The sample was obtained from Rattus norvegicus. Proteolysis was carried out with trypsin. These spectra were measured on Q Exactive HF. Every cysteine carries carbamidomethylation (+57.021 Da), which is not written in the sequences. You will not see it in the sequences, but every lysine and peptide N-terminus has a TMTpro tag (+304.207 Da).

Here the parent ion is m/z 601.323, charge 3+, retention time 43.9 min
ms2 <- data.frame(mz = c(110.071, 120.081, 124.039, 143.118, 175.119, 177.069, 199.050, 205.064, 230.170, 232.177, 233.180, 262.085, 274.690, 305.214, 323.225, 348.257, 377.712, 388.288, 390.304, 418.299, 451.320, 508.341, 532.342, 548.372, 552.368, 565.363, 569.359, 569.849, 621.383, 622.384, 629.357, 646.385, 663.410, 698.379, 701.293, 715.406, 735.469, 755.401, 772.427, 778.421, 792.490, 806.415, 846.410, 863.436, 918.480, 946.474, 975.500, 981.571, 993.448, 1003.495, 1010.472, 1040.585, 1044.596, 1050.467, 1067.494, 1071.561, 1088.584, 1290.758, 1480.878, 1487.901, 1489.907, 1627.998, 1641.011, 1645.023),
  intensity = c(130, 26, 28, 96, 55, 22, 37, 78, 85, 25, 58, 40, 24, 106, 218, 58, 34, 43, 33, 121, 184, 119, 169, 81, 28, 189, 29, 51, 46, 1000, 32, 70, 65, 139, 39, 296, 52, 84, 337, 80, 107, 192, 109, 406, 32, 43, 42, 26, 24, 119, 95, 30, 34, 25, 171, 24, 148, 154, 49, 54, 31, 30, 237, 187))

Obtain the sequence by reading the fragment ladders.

A precursor at m/z 601.323 with charge 3+ means a neutral mass of 1800.947 Da.

The y series goes from the C-terminus, and its starting value is water plus a proton (19.018):
y1 451.320: +432.302 = K(+304.21)
y2 508.341: +57.021 = G
y3 565.363: +57.022 = G
y4 622.384: +57.021 = G
y5 735.469: +113.085 = L/I
y6 792.490: +57.021 = G
Delta (MH+ - last y): 1009.46 = an unresolved gap

The b series is read from the N-terminus and starts from a proton (1.007):
b1 418.299: +417.292 = L/I with the terminal +304.21
b2 532.342: +114.043 = N
b3 646.385: +114.043 = N
b4 806.415: +160.030 = C(+57.02)
b5 863.436: +57.021 = G
b6 1010.472: +147.036 = M(+15.99)
b7 1067.494: +57.022 = G

Peptide: LNNCGM[Oxidation]GIGGGK | calculated mass: 1800.947 Da. These steps cannot tell L from I.

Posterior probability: 0.99
Labelled peaks: int. GM[Oxidation]-28 = 177.069, int. GM[Oxidation] = 205.064, int. GM[Oxidation]G = 262.085, whole tag = 305.214, a1 = 390.304, b1 = 418.299, y1 = 451.320, y2 = 508.341, b2 = 532.342, y3 = 565.363, y4 = 622.384, b3-17 = 629.357, b3 = 646.385, y5 = 735.469, a4 = 778.421, y6 = 792.490, b4 = 806.415, b5-17 = 846.410, b5 = 863.436, b6-64 = 946.474, b6-17 = 993.448, b7-64 = 1003.495, b6 = 1010.472, b7-17 = 1050.467, b7 = 1067.494